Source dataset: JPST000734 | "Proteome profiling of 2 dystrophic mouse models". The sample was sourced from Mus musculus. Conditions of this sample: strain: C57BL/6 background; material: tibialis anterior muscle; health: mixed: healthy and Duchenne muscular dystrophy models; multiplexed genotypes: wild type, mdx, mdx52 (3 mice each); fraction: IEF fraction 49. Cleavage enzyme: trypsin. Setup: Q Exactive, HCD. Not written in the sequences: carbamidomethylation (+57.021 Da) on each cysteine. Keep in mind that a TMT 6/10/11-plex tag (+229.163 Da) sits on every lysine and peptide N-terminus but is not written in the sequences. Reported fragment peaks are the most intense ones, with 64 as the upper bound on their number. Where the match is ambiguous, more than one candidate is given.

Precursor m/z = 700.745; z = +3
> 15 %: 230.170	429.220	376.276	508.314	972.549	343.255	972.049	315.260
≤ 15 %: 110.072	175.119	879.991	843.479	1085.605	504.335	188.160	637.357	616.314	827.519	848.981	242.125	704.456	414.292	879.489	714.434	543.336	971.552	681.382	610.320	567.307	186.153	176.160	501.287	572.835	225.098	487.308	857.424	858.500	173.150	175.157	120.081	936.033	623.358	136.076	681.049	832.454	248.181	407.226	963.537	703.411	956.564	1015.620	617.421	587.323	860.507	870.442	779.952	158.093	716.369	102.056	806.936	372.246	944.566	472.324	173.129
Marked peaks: 376.276 [y1] | 617.421 [y3] | 714.434 [y4] | 827.519 [y5] | 956.564 [y6] | 1085.605 [y7] | 879.489 [y11²⁺] | 343.255 [b1] | 414.292 [b2] | 543.336 [b3] | 1015.620 [b5] | 508.314 [b5²⁺] | 572.835 [b6²⁺] | 637.357 [b7²⁺] | 315.260 [a1] | 102.056 [immonium E] | 230.170 [whole tag] | 879.991 [y11²⁺+i]
Top candidate: IAEKDEEID(-h2o)QLK 0.80; else IAEKDEEID(-h2o)LQK 0.10